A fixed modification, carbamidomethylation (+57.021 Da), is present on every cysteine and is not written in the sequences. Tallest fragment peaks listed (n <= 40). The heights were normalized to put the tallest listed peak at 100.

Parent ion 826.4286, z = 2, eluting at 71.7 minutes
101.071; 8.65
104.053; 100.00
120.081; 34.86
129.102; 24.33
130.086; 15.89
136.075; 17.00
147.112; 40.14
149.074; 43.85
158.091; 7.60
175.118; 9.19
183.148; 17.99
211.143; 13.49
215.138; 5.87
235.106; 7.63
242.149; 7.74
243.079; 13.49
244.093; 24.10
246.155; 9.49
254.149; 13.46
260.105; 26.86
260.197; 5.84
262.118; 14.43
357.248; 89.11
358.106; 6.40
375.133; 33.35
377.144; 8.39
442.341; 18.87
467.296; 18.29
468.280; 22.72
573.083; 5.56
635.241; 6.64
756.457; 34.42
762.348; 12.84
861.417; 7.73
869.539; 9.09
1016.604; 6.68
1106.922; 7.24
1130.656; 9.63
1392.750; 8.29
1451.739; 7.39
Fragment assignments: 147.112 = y1, 260.197 = y2, 357.248 = y3, 756.457 = y7, 869.539 = y8, 1016.604 = y9, 1130.656 = y10, 1392.750 = y12, 260.105 = b2, 375.133 = b3, 129.102 = y1-H2O, 130.086 = y1-NH3, 467.296 = y4-H2O, 468.280 = y4-NH3, 243.079 = b2-NH3, 358.106 = b3-NH3, 183.148 = int PL-CO, 211.143 = int PL, 215.138 = int TL, 242.149 = int LQ, 244.093 = int QD, 262.118 = int FN, 377.144 = int DFN, 101.071 = immonium Q, 104.053 = immonium M, 120.081 = immonium F
Best candidate: MQDFNFIGTLQPLK (prob. 0.99)
Matched intensity: 77%; Cleavages seen: 9 of 13; Protein: Uncharacterized protein (HMPREF9195_01376, A0AA87NRL0); Residues: 168-181; Observed mass: 1650.843 Da

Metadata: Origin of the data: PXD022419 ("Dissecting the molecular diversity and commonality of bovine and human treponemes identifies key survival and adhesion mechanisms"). Experimental condition: material: cell pellet. The sample was digested using trypsin. Measured on Q Exactive.